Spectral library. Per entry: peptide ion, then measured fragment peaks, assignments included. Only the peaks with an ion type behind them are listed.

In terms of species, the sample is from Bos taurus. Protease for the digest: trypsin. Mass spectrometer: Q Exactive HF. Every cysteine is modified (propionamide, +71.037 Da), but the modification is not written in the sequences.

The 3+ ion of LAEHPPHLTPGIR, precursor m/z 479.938
pic 102.055 intensité 8 Imm-E;
pic 110.071 intensité 56 Imm-H;
pic 157.133 intensité 31 a2+;
pic 175.119 intensité 20 y1+;
pic 185.129 intensité 22 b2+;
pic 187.144 intensité 9 int. LT-CO;
pic 197.127 intensité 6 int. LT-H2O;
pic 215.138 intensité 9 int. LT;
pic 221.641 intensité 6 y4++;
pic 235.119 intensité 13 int. HP;
pic 249.099 intensité 12 int. EH-H2O;
pic 251.152 intensité 6 int. HL;
pic 267.108 intensité 16 int. EH;
pic 320.137 intensité 6 int. AEH-H2O;
pic 332.171 intensité 6 int. HPP;
pic 338.143 intensité 13 int. AEH;
pic 391.700 intensité 24 b7++;
pic 397.238 intensité 27 y7++;
pic 423.234 intensité 6 a4+;
pic 425.250 intensité 9 y4-NH3+;
pic 442.280 intensité 59 y4+;
pic 445.760 intensité 13 y8++;
pic 451.229 intensité 9 b4+;
pic 485.283 intensité 7 y9-H2O++;
pic 494.290 intensité 100 y9++;
pic 543.327 intensité 30 y5+;
pic 553.809 intensité 5 y10-H2O++;
pic 562.821 intensité 8 y10++;
pic 618.331 intensité 6 y11-H2O++;
pic 656.410 intensité 25 y6+;
pic 662.854 intensité 18 y12++;
pic 663.360 intensité 19 y12++ isotope;
pic 782.393 intensité 13 b7+;
pic 890.514 intensité 10 y8+;
pic 987.579 intensité 22 y9+
P(correct): 99%

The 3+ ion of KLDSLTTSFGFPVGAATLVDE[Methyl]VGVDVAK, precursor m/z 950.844
pic 197.128 intensité 14 int. PV;
pic 215.140 intensité 11 int. LT;
pic 218.150 intensité 21 y2+;
pic 254.150 intensité 28 int. PVG;
pic 272.124 intensité 6 int. GVD;
pic 317.218 intensité 16 y3+;
pic 325.186 intensité 23 int. PVGA;
pic 358.162 intensité 10 int. VDE[Methyl];
pic 371.193 intensité 10 int. VGVD;
pic 396.224 intensité 18 int. PVGAA;
pic 414.234 intensité 6 y4-H2O+;
pic 432.245 intensité 36 y4+;
pic 497.270 intensité 7 b9++;
pic 531.313 intensité 11 y5+;
pic 557.330 intensité 10 b5+;
pic 588.336 intensité 64 y6+;
pic 599.317 intensité 5 b11++;
pic 647.834 intensité 18 b12++;
pic 658.374 intensité 11 b6+;
pic 687.406 intensité 27 y7+;
pic 697.367 intensité 6 b13++;
pic 725.880 intensité 8 b14++;
pic 759.412 intensité 10 b7+;
pic 761.397 intensité 10 b15++;
pic 812.445 intensité 6 y8-H2O+;
pic 818.443 intensité 9 y17-H2O++;
pic 827.445 intensité 13 y17++;
pic 830.461 intensité 33 y8+;
pic 838.429 intensité 8 b17-H2O++;
pic 846.448 intensité 8 b8+;
pic 945.489 intensité 84 y9+;
pic 993.520 intensité 10 b9+;
pic 1032.522 intensité 6 b10-H2O+;
pic 1044.556 intensité 100 y10+;
pic 1050.541 intensité 23 b10+;
pic 1157.644 intensité 30 y11+;
pic 1169.621 intensité 10 a11+;
pic 1179.606 intensité 16 b11-H2O+;
pic 1197.615 intensité 99 b11+;
pic 1258.691 intensité 39 y12+;
pic 1329.722 intensité 19 y13+;
pic 1393.736 intensité 20 b13+;
pic 1439.772 intensité 8 y15-H2O+;
pic 1450.731 intensité 6 b14+;
pic 1457.784 intensité 21 y15+;
pic 1521.773 intensité 6 b15+;
pic 1653.885 intensité 9 y17+
P(correct): 90%

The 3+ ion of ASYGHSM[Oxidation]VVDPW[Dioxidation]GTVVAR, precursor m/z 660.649
pic 136.076 intensité 14 Imm-Y;
pic 175.119 intensité 16 y1+;
pic 316.130 intensité 32 int. PW[Dioxidation];
pic 345.223 intensité 15 y3+;
pic 444.292 intensité 9 y4+;
pic 450.239 intensité 18 y8-H2O++;
pic 459.245 intensité 11 y8++;
pic 516.218 intensité 9 b5+;
pic 545.339 intensité 17 y5+;
pic 602.361 intensité 100 y6+;
pic 750.289 intensité 19 b7+;
pic 802.424 intensité 14 y7-H2O+;
pic 803.409 intensité 10 y7-NH3+;
pic 820.441 intensité 10 y7+;
pic 849.357 intensité 23 b8+;
pic 899.475 intensité 9 y8-H2O+;
pic 917.487 intensité 32 y8+;
pic 948.436 intensité 11 b9+;
pic 999.451 intensité 13 b10-CH4SO+;
pic 1032.521 intensité 10 y9+;
pic 1063.433 intensité 28 b10+
P(correct): 90%

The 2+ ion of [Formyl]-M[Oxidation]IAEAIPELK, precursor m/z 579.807
pic 84.045 intensité 4 Imm-E-H2O;
pic 84.081 intensité 5 Imm-K-NH3;
pic 86.097 intensité 100 Imm-L/I;
pic 129.102 intensité 12 y1-H2O+;
pic 147.112 intensité 9 y1+;
pic 157.133 intensité 6 int. IA-CO;
pic 176.036 intensité 21 b1+;
pic 185.129 intensité 4 int. IA;
pic 201.086 intensité 8 int. AE;
pic 227.102 intensité 19 int. PE;
pic 260.196 intensité 23 y2+;
pic 261.127 intensité 49 a2+;
pic 272.122 intensité 12 int. AEA;
pic 289.121 intensité 64 b2+;
pic 332.161 intensité 4 a3+;
pic 340.185 intensité 20 int. IPE;
pic 360.158 intensité 33 b3+;
pic 471.186 intensité 5 b4-H2O+;
pic 486.291 intensité 100 y4+;
pic 489.197 intensité 17 b4+;
pic 547.806 intensité 5 precursor-CH4SO++;
pic 560.239 intensité 9 b5+;
pic 599.381 intensité 6 y5+;
pic 670.413 intensité 19 y6+;
pic 799.449 intensité 25 y7+;
pic 870.492 intensité 27 y8+
P(correct): 90%